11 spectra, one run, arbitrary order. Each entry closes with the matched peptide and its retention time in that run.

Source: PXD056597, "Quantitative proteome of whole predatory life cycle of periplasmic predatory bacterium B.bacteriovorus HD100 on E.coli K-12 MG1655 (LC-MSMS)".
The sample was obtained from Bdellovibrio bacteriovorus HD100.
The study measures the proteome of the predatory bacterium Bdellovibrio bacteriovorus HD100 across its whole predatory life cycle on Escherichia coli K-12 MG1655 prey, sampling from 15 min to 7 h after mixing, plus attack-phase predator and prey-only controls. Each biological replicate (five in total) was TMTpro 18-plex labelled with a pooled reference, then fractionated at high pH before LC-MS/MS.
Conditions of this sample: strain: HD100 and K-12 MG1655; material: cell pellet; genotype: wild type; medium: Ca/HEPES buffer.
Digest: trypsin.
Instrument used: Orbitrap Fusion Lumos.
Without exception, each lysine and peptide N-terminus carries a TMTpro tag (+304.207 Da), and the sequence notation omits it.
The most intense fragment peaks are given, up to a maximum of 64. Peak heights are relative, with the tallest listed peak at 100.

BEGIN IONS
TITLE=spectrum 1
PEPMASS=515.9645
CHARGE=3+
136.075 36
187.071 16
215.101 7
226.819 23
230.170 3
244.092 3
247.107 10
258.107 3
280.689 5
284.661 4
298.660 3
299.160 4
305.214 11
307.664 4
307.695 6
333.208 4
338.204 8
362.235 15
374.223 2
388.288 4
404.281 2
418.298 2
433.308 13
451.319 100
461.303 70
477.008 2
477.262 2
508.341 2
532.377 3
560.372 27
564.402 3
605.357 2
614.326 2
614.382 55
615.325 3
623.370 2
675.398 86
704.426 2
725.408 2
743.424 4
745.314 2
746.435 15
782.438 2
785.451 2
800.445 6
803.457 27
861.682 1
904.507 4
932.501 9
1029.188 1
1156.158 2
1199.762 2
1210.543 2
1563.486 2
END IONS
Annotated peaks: y1 = 451.319, y2 = 614.382, y2++ = 307.695, y3 = 743.424, y4 = 800.445, b1 = 362.235, b2 = 461.303, b3 = 560.372, b4 = 675.398, b5 = 746.435, b6 = 803.457, b7 = 932.501, y3-H2O = 725.408, y4-H2O = 782.438, b6-H2O = 785.451, a2 = 433.308, a3 = 532.377, a7 = 904.507, internal DA = 187.071, internal VD = 215.101, internal DAG = 244.092, internal AGE = 258.107, imm Y = 136.075, whole tag = 305.214
Call: GVVDAGEYK (almost certain)
tR = 52.9 min

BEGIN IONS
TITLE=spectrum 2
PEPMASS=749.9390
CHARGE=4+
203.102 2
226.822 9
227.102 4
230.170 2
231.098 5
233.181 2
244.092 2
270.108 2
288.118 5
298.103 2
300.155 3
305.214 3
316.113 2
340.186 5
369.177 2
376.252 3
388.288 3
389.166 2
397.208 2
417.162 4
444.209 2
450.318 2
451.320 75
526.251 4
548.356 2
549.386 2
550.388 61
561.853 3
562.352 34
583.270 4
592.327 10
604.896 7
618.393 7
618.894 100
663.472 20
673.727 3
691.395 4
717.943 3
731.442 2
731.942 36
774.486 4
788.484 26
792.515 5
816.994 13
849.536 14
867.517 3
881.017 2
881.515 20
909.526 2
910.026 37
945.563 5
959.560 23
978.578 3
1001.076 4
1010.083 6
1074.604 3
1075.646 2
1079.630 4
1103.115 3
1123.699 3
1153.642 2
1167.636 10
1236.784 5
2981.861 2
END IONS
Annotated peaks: y1 = 451.320, y2 = 550.388, y3 = 663.472, y4 = 792.515, y5 = 849.536, y6 = 978.578, y7 = 1079.630, b1 = 376.252, b3 = 592.327, b4 = 691.395, b5 = 1123.699, b5++ = 562.352, b6 = 1236.784, b6++ = 618.894, b8++ = 731.942, b9++ = 788.484, b10++ = 816.994, b11++ = 881.515, b12++ = 910.026, b13++ = 959.560, b14++ = 1010.083, b15++ = 1074.604, b16++ = 1103.115, b17++ = 1167.636, b14-H2O++ = 1001.076, internal TE-CO = 203.102, internal PE = 227.102, internal TE = 231.098, internal GEG = 244.092, internal TEG-H2O = 270.108, internal TEG = 288.118, internal EGE-H2O = 298.103, internal ELG = 300.155, internal EGE = 316.113, internal LPE = 340.186, internal PELG = 397.208, internal TEGE = 417.162, internal PELGE = 526.251, internal PELGEG = 583.270, whole tag = 305.214
Call: ATDVKLPELGEGVTEGELVK (almost certain)
tR = 79.7 min

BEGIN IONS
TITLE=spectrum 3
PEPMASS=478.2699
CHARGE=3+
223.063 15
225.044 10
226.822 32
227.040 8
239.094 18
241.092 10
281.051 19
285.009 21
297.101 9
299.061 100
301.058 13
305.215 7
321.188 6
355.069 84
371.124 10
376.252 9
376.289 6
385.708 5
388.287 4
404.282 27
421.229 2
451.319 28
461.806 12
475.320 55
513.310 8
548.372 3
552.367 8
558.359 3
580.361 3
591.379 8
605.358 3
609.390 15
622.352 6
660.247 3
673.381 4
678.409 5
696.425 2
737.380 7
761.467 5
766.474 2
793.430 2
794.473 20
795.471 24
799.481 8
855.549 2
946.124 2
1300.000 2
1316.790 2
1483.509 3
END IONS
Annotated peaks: y1 = 451.319, y2 = 552.367, y3 = 609.390, y4 = 696.425, b1 = 404.282, b2 = 475.320, b3 = 622.352, b4 = 737.380, y3-H2O = 591.379, y4-H2O = 678.409, y5-H2O = 793.430, b3-CH4SO = 558.359, b4-CH4SO = 673.381, a1 = 376.289, whole tag = 305.215
Call: VAM[+15.9949]DSGTK (almost certain)
tR = 36.8 min

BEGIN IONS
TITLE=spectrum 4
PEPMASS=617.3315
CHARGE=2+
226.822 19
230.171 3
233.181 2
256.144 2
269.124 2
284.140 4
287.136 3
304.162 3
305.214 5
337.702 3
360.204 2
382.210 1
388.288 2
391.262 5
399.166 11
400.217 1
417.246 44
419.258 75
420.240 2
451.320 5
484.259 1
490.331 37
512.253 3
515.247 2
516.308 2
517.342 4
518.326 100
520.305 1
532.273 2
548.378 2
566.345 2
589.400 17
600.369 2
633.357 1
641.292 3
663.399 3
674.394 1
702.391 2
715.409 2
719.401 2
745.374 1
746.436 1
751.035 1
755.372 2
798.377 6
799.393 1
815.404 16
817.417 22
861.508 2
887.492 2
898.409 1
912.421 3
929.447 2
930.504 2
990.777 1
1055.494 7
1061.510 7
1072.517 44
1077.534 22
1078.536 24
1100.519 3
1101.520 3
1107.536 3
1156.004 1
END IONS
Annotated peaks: y2 = 304.162, y3 = 417.246, y4 = 532.273, y6 = 815.404, b1 = 419.258, b2 = 516.308, b3 = 702.391, b4 = 817.417, b5 = 930.504, y2-NH3 = 287.136, y3-NH3 = 400.217, y4-NH3 = 515.247, y6-NH3 = 798.377, a1 = 391.262, a3 = 674.394, internal PWD = 399.166, internal PWDL = 512.253, internal PWDLE = 641.292, whole tag = 305.214
Call: NPWDLER (highly likely)
tR = 60.7 min

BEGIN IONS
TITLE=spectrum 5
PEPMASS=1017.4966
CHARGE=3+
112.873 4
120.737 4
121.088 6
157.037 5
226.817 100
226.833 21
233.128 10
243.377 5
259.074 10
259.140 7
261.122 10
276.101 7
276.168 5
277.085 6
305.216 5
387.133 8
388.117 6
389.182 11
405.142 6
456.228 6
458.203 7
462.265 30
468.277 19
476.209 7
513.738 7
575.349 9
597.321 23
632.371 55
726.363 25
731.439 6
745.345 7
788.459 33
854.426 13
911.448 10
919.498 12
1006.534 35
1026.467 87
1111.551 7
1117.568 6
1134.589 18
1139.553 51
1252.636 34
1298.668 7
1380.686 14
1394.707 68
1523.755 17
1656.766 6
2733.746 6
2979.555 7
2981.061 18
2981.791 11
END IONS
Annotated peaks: y2 = 276.168, y4 = 462.265, y5 = 575.349, y6 = 632.371, y7 = 731.439, y8 = 788.459, y9 = 919.498, y10 = 1006.534, y11 = 1134.589, y13 = 1394.707, y14 = 1523.755, b1 = 468.277, b2 = 597.321, b3 = 726.363, b4 = 854.426, b5 = 911.448, b6 = 1026.467, b7 = 1139.553, b8 = 1252.636, b9 = 1380.686, b11 = 1656.766, y2-NH3 = 259.140, y11-NH3 = 1117.568, a7 = 1111.551, internal PY-CO = 233.128, internal M[+15.9949]E-H2O = 259.074, internal PY = 261.122, internal QM[+15.9949] = 276.101, internal M[+15.9949]E = 277.085, internal QM[+15.9949]E-H2O = 387.133, internal IQM[+15.9949] = 389.182, internal QM[+15.9949]E = 405.142, internal PYQS = 476.209, whole tag = 305.216
Call: YEEQGDLIQM[+15.9949]EPYQSMGVGISVTR (almost certain)
tR = 75.0 min

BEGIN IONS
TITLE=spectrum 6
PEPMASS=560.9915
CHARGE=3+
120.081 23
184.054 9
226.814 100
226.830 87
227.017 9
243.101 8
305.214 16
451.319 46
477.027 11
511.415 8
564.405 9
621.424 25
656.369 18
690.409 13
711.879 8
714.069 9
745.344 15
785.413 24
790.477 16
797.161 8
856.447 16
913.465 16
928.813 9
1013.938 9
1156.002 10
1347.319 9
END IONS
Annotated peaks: y1 = 451.319, y2 = 564.405, y3 = 621.424, b3 = 656.369, b4 = 785.413, b5 = 856.447, b6 = 913.465, imm F = 120.081, whole tag = 305.214
Call: FFGEAGFGLK (almost certain)
tR = 85.8 min

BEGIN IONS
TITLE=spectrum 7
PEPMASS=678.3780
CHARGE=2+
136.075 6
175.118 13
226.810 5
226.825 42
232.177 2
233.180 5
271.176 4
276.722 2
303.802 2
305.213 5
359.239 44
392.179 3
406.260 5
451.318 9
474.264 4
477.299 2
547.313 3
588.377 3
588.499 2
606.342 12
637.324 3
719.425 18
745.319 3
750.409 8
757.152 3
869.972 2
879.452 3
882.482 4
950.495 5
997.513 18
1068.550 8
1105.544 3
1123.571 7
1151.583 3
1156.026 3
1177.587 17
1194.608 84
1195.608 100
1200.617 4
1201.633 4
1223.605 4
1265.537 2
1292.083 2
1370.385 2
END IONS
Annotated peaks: y1 = 175.118, y3 = 359.239, y4 = 474.264, y5 = 637.324, y6 = 750.409, y7 = 879.452, y8 = 950.495, b1 = 406.260, b2 = 477.299, b3 = 606.342, b4 = 719.425, b5 = 882.482, b6 = 997.513, b7 = 1068.550, y2-NH3 = 271.176, internal LYD = 392.179, imm Y = 136.075, whole tag = 305.213
Call: TAELYDALR (almost certain)
tR = 65.8 min

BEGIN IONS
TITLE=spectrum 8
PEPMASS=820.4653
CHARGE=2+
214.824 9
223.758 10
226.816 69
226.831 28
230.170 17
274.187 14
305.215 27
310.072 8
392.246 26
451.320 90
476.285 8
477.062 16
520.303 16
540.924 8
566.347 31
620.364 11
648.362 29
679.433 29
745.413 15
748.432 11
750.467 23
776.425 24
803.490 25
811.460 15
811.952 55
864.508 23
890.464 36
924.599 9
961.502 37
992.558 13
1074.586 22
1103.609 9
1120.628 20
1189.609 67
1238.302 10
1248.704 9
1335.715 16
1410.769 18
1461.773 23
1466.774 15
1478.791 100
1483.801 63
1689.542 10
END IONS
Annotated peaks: y1 = 451.320, y2 = 566.347, y3 = 679.433, y4 = 750.467, y5 = 864.508, y7 = 1120.628, b1 = 392.246, b2 = 520.303, b3 = 648.362, b4 = 776.425, b5 = 890.464, b6 = 961.502, b7 = 1074.586, b8 = 1189.609, y7-NH3 = 1103.609, a3 = 620.364, p-H2O++ = 811.460, p-NH3++ = 811.952, whole tag = 305.215
Call: SQQQNALDK (almost certain)
tR = 41.0 min

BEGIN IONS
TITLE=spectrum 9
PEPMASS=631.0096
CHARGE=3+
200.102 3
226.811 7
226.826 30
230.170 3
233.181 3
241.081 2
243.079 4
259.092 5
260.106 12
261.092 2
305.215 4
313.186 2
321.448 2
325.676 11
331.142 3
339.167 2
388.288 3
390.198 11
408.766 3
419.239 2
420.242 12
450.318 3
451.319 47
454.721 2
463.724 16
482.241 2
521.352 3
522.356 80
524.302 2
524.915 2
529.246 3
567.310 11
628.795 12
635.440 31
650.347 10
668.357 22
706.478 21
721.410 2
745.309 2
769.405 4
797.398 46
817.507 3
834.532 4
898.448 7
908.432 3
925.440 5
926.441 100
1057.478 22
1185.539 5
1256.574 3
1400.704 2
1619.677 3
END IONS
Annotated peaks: y1 = 451.319, y2 = 522.356, y3 = 635.440, y4 = 706.478, y5 = 834.532, b1 = 420.242, b2 = 567.310, b3 = 668.357, b4 = 797.398, b5 = 926.441, b6 = 1057.478, b7 = 1185.539, b8 = 1256.574, y5-NH3 = 817.507, b3-H2O = 650.347, b5-H2O = 908.432, a4 = 769.405, a5 = 898.448, internal QA = 200.102, internal EE-H2O = 241.081, internal EM-H2O = 243.079, internal EE = 259.092, internal MQ = 260.106, internal EM = 261.092, internal QAL = 313.186, internal MQA = 331.142, whole tag = 305.215
Call: DFTEEMQALAK (almost certain)
tR = 79.0 min

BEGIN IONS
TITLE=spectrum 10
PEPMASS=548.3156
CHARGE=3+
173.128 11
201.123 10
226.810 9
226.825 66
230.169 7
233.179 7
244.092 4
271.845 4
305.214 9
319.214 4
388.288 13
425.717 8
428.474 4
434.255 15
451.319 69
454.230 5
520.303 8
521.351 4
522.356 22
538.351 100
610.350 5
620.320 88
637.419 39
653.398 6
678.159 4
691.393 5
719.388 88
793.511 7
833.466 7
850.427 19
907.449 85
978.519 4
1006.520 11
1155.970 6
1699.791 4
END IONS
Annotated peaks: y1 = 451.319, y2 = 538.351, y3 = 637.419, y3++ = 319.214, y5 = 793.511, b1 = 434.255, b3 = 620.320, b4 = 719.388, b5 = 850.427, b6 = 907.449, b7 = 1006.520, a4 = 691.393, a7 = 978.519, whole tag = 305.214
Call: EADVMGVVSK (almost certain)
tR = 64.2 min

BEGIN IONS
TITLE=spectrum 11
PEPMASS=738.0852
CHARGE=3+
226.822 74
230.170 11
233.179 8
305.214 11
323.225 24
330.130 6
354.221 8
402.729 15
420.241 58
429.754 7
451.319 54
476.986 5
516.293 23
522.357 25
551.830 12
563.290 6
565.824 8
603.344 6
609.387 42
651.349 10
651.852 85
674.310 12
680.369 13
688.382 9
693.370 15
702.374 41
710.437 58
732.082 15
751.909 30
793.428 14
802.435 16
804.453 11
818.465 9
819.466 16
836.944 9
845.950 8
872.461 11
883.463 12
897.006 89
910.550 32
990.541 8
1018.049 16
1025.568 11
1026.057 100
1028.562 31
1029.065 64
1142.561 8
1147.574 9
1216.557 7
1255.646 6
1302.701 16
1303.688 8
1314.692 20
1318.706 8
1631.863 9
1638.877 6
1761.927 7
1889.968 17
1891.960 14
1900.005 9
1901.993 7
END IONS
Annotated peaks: y1 = 451.319, y2 = 522.357, y3 = 609.387, y4 = 710.437, y6 = 910.550, y14++ = 897.006, b1 = 420.241, b4 = 804.453, b4++ = 402.729, b6++ = 516.293, b7++ = 565.824, b9 = 1302.701, b9++ = 651.852, b10++ = 702.374, b11++ = 751.909, b12++ = 802.435, b13++ = 845.950, b14 = 1761.927, b10-H2O++ = 693.370, b12-H2O++ = 793.428, b13-H2O++ = 836.944, b14-H2O++ = 872.461, p-H2O+++ = 732.082, whole tag = 305.214
Call: DIRDVQVGDTVTSAK (almost certain)
tR = 55.7 min